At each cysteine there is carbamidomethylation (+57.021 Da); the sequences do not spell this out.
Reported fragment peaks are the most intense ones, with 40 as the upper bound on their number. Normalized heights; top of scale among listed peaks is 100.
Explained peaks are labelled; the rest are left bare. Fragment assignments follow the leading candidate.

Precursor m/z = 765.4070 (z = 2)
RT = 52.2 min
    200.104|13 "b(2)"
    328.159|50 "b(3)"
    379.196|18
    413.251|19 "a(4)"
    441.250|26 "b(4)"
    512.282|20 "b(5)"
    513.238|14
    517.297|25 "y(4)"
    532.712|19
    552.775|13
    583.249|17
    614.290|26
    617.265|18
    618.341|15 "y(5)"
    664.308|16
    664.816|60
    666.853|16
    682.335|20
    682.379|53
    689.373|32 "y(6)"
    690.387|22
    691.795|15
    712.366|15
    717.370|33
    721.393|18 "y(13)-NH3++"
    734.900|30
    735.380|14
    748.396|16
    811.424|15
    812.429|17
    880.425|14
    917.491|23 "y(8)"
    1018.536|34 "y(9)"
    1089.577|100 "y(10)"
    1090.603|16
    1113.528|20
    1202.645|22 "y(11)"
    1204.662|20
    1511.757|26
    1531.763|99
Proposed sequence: AQQLATDLATLQEK
Match confidence: 99%
Alternatives: none
Formula: C65H112N18O24 | Monoisotopic mass: 1528.8097 Da | Precursor error: -6.7 ppm | Intensity explained: 37% | Backbone bonds with an ion: 8 of 13 | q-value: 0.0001 | Measured neutral mass: 1528.799 Da

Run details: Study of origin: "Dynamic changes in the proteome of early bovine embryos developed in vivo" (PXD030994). Material from Bos taurus was analysed. Experimental condition: strain: Holstein (donor dams); material: pooled embryos; setting: developed in vivo; time: blastocyst. The digestion used trypsin. What were the spectra measured on? timsTOF Pro.